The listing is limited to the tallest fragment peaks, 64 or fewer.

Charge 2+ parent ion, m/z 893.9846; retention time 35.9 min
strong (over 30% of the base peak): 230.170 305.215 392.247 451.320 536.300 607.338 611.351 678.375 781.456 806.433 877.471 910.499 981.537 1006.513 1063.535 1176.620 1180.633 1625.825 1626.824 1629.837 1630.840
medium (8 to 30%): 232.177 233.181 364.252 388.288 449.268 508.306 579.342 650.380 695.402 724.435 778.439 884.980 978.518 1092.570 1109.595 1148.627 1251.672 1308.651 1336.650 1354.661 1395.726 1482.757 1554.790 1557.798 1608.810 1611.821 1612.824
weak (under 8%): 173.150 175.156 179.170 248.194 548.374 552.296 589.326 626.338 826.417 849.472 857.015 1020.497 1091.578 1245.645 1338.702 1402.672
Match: [TMTpro]-SGSAAQAEGLC[Carbamidomethyl]K[TMTpro]
Conf.: high, 99%
Formula: C62[13C]14H129N17[15N]4O25S
Mass error: +0.3 ppm
Intensity explained: 70%
Backbone bonds with an ion: 11 of 11
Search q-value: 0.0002
From protein: Dol-P-Man:Man(5)GlcNAc(2)-PP-Dol alpha-1,3-mannosyltransferase (ALG3, Q92685)
Residues: 11-22
Taxon: Homo sapiens
Residues the ladder does not order: none
Explained peaks:
cleaved tag: 305.215
a1: 364.252
b1: 392.247
b2: 449.268
y1: 451.320
a3: 508.306
b3: 536.300
a4: 579.342
b4-H2O: 589.326
b4: 607.338
y2: 611.351
y9++: 626.338
a5: 650.380
b5: 678.375
y3: 724.435
a6: 778.439
y4: 781.456
b6: 806.433
a7: 849.472
b7: 877.471
prec-H2O++: 884.980
y5: 910.499
a8: 978.518
y6: 981.537
b8: 1006.513
b9: 1063.535
y7-H2O: 1091.578
y7-NH3: 1092.570
y7: 1109.595
a10: 1148.627
b10: 1176.620
y8: 1180.633
y9: 1251.672
a11: 1308.651
b11: 1336.650
y10: 1338.702
y11: 1395.726

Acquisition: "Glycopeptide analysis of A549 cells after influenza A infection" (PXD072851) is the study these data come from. The sample: organism: Homo sapiens; influenza A virus; strain: A549; material: cells; fraction: F13. Digestion: trypsin. Peptide fragmentation: HCD.